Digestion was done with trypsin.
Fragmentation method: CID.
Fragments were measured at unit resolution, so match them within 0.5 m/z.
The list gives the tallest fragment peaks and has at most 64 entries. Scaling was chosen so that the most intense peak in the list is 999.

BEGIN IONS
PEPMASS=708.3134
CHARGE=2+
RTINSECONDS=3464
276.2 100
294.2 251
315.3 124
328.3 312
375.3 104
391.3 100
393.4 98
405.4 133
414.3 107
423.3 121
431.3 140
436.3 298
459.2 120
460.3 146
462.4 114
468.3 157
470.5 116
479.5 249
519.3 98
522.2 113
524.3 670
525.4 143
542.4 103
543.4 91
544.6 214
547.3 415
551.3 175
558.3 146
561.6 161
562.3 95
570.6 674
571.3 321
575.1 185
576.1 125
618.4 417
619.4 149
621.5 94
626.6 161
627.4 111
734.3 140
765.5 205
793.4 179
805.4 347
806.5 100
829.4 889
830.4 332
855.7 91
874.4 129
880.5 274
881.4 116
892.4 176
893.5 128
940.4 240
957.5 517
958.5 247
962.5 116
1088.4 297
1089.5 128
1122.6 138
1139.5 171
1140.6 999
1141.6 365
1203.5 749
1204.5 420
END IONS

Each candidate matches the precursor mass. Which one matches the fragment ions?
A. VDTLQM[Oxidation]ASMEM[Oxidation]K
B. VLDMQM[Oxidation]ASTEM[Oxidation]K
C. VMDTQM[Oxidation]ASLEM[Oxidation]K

B, i.e. VLDMQM[Oxidation]ASTEM[Oxidation]K. Ion matches (b and y): 3 for A, 15 for B and 6 for C.

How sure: 99%
Peak labels: 276.2: y2-18; 294.2: y2; 328.3: b3; 423.3: y3; 431.3: a4; 459.2: b4; 479.5: y8^2; 524.3: y4; 525.4: y4+i; 734.3: b6; 805.4: b7; 806.5: b7+i; 829.4: y7; 830.4: y7+i; 874.4: b8-18; 892.4: b8; 893.5: b8+i; 940.4: y8-17; 957.5: y8; 958.5: y8+i; 1088.4: y9; 1089.5: y9+i; 1122.6: b10; 1203.5: y10; 1204.5: y10+i